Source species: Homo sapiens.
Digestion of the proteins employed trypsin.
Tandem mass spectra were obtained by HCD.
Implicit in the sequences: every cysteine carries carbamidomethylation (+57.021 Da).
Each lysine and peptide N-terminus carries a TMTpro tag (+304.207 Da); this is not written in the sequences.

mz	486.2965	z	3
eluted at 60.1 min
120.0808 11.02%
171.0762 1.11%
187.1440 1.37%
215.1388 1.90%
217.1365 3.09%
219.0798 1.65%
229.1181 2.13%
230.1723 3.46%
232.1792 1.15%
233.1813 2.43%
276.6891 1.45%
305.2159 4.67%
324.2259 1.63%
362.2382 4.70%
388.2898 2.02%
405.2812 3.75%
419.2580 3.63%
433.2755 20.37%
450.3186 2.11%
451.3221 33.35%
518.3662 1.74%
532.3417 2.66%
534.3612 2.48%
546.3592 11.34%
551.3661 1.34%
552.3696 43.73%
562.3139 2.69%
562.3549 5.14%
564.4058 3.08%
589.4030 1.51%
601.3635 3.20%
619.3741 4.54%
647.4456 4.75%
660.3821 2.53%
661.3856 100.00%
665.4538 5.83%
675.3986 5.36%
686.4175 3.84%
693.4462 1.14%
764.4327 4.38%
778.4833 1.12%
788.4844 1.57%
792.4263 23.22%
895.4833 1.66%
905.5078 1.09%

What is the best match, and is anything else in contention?
  GALDMLTK - 99%

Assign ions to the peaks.
b4 661.39
y2 552.37
y1 451.32
b5 792.43
b2 433.28
b3 546.36
y3 665.45
y3-H2O 647.45
b1 362.24
cleaved tag 305.22
a5 764.43
a2 405.28
y2-H2O 534.36
int LD 229.12
int LT 215.14
a3 518.37
y3-H2O^2+ 324.23
y2^2+ 276.69
int LT-CO 187.14
y4-H2O 778.48
b6 905.51